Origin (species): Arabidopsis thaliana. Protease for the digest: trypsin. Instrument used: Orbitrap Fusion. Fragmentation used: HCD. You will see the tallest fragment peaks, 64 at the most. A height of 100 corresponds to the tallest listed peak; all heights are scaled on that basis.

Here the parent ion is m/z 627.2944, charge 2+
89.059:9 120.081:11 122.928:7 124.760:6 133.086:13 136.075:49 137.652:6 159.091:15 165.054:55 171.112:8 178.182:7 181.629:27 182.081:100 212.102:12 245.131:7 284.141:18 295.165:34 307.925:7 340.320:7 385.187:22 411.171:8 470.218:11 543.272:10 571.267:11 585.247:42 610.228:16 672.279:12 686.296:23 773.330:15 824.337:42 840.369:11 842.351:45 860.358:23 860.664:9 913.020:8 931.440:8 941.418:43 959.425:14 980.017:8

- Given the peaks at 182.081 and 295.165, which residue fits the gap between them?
  Gap of 113.084 observed, consistent with residue mass 113.084 for leucine or isoleucine (L/I).

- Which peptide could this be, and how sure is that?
    TPWWDSSVIY, very strong, 99%

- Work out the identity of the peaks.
  - 182.081: y1
- 136.075: immonium Y
- 842.351: b7-H2O
- 941.418: b8-H2O
- 585.247: internal PWWD
- 295.165: y2
- 860.358: b7
- 686.296: b5
- 385.187: b3
- 284.141: internal PW
- 773.330: b6
- 159.091: immonium W
- 959.425: b8
- 672.279: internal PWWDS
- 571.267: b4
- 470.218: internal PWW
- 543.272: a4
- 171.112: a2

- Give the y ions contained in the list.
  y1 and y2.